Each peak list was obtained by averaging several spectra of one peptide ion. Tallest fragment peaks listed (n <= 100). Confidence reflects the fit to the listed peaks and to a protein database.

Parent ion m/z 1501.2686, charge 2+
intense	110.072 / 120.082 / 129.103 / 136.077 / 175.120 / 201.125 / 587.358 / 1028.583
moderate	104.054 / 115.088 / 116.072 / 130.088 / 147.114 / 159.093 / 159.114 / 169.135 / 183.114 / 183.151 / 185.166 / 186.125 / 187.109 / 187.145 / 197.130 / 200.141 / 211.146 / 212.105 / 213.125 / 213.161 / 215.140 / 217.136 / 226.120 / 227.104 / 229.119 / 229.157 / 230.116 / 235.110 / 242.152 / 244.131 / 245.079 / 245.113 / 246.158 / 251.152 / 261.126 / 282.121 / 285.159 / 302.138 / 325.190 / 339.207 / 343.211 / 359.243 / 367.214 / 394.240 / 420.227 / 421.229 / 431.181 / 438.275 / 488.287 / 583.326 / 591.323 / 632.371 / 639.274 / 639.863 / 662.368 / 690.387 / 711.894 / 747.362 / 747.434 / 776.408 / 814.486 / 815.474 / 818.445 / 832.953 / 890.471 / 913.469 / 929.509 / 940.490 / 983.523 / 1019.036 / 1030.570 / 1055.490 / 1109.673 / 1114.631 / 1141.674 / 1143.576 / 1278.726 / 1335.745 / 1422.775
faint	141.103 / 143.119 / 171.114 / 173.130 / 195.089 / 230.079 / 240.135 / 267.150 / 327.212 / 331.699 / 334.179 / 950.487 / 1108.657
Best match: IDKSFVQM(ox)ASVDEISGHIVDNIVELAR
P(correct): 0.99
Modified residues: oxidation on M8; Calculated monoisotopic mass: 3000.5226 Da; Matched intensity: 51%; Bonds covered: 20 of 26; Source protein: Cyclic di-GMP phosphodiesterase PdeL (pdeL, P21514); Protein's organism: Escherichia coli; Order taken from the database: I1-D2, K3-F5, S10-V11, E13-I14, N21-I22
Annotated peaks: 175.12 = y1, 246.16 = y2, 359.24 = y3, 488.29 = y4, 587.36 = y5, 814.49 = y7, 929.51 = y8, 1028.58 = y9, 1141.67 = y10, 1278.73 = y11, 1335.75 = y12, 1422.78 = y13, 711.89 = y13 2+, 832.95 = y15 2+, 890.47 = y16 2+, 983.52 = y18 2+, 1019.04 = y19 2+, 229.12 = b2, 591.32 = b5, 690.39 = b6, 818.45 = b7, 339.21 = b3-H2O, 201.13 = a2, 159.11 = int. SV-CO, 185.17 = int. IV-CO, 187.11 = int. SV, 195.09 = int. GH, 213.16 = int. IV, 230.08 = int. DN, 235.11 = int. SF, 244.13 = int. DK, 245.08 = int. DE, 251.15 = int. HI, 282.12 = int. SGH, 302.14 = int. SVD, 334.18 = int. SFV, 431.18 = int. SVDE, 104.05 = imm M, 110.07 = imm H, 120.08 = imm F

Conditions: The sample is from Escherichia coli. How were the ions fragmented? By HCD.